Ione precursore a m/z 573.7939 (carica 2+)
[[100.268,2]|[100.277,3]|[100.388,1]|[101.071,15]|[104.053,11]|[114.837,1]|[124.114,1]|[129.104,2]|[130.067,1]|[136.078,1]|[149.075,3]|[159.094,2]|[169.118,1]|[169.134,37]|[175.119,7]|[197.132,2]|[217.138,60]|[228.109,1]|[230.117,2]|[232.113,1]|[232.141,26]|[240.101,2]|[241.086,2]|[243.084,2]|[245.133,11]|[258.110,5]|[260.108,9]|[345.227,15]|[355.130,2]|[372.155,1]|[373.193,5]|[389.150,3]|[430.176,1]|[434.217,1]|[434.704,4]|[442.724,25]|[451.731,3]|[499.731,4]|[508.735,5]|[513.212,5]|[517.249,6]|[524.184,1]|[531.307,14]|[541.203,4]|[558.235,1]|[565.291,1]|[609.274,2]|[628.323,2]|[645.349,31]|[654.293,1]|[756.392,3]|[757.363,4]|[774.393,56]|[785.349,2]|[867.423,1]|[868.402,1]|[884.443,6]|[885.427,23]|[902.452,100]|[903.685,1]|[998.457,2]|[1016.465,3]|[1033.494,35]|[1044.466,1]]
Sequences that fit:
  IMQENWIGR, probability 99%
Calculated monoisotopic mass: 1145.5652 Da
Precursor error: +7.0 ppm
Share of listed intensity explained: 83%
Bond coverage: 8 of 8
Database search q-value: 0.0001
Neutral mass: 1145.573 Da
Order taken from the database: none
Peak labels:
[[100.268,2] "unknown"|[100.277,3] "unknown"|[100.388,1] "unknown"|[101.071,15] "Imm-Q"|[104.053,11] "Imm-M"|[114.837,1] "unknown"|[124.114,1] "unknown"|[129.104,2] "unknown"|[130.067,1] "unknown"|[136.078,1] "unknown"|[149.075,3] "unknown"|[159.094,2] "Imm-W"|[169.118,1] "unknown"|[169.134,37] "unknown"|[175.119,7] "y1"|[197.132,2] "unknown"|[217.138,60] "a2"|[228.109,1] "unknown"|[230.117,2] "internal QE-CO"|[232.113,1] "internal MQ-CO"|[232.141,26] "y2"|[240.101,2] "internal QE-H2O"|[241.086,2] "unknown"|[243.084,2] "unknown"|[245.133,11] "b2"|[258.110,5] "internal QE"|[260.108,9] "internal MQ"|[345.227,15] "y3"|[355.130,2] "unknown"|[372.155,1] "internal QEN"|[373.193,5] "b3"|[389.150,3] "internal MQE"|[430.176,1] "internal ENW"|[434.217,1] "unknown"|[434.704,4] "unknown"|[442.724,25] "y7-H2O++"|[451.731,3] "y7++"|[499.731,4] "unknown"|[508.735,5] "y8-NH3++"|[513.212,5] "unknown"|[517.249,6] "y8++"|[524.184,1] "unknown"|[531.307,14] "y4"|[541.203,4] "unknown"|[558.235,1] "internal QENW"|[565.291,1] "unknown"|[609.274,2] "unknown"|[628.323,2] "y5-NH3"|[645.349,31] "y5"|[654.293,1] "unknown"|[756.392,3] "unknown"|[757.363,4] "y6-NH3"|[774.393,56] "y6"|[785.349,2] "unknown"|[867.423,1] "unknown"|[868.402,1] "unknown"|[884.443,6] "y7-H2O"|[885.427,23] "y7-NH3"|[902.452,100] "y7"|[903.685,1] "unknown"|[998.457,2] "unknown"|[1016.465,3] "y8-NH3"|[1033.494,35] "y8"|[1044.466,1] "unknown"]

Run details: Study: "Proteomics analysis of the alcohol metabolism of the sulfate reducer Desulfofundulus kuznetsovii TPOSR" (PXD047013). Material from Desulfofundulus sp. TPOSR was analysed. Experimental condition: strain: TPOSR (DSM 110707); genome: GCF_011393055.1; material: cells; treatment: lactate (20 mM) as electron donor; time: mid-exponential phase. The protease here was trypsin. Spectra were acquired by HCD fragmentation; the instrument was Orbitrap Exploris 480.